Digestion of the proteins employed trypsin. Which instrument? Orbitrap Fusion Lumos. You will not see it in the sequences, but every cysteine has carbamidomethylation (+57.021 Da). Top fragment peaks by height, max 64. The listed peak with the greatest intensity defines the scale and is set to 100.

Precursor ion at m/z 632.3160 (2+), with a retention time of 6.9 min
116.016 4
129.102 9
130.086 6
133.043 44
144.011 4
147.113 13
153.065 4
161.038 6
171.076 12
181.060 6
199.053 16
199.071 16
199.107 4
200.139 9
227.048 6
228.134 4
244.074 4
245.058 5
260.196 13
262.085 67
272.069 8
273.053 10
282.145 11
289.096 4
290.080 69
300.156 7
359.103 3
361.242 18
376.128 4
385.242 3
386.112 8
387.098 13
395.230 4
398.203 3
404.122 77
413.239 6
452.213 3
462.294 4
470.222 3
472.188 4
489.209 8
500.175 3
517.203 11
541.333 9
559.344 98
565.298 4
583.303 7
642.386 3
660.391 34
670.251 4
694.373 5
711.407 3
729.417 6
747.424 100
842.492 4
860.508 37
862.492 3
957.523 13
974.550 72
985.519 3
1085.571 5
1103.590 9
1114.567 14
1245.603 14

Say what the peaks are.
129.102 y1-H2O
130.086 y1-NH3
133.043 a1
147.113 y1
199.107 TP internal
200.139 NL-CO internal
228.134 NL internal
260.196 y2
262.085 a2
272.069 b2-H2O
282.145 TPT-H2O internal
290.080 b2
300.156 TPT internal
361.242 y3
376.128 a3
386.112 b3-H2O
387.098 b3-NH3
404.122 b3
413.239 PTTL internal
462.294 y4
489.209 a4
500.175 b4-NH3
517.203 b4
541.333 y5-H2O
559.344 y5
642.386 y6-H2O
660.391 y6
729.417 y7-H2O
747.424 y7
842.492 y8-H2O
860.508 y8
957.523 y9-NH3
974.550 y9
1103.590 y10

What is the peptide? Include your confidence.
CENLSTPTTLK
Probability: 99%

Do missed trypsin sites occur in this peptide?
The peptide contains none.

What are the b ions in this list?
b2, b3 and b4.

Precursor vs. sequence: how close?
theoretical_mz=632.3161; error=-0.2 ppm.

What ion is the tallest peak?
That's y7 at m/z 747.424, in other words the last 7 residues (STPTTLK), charge 1+.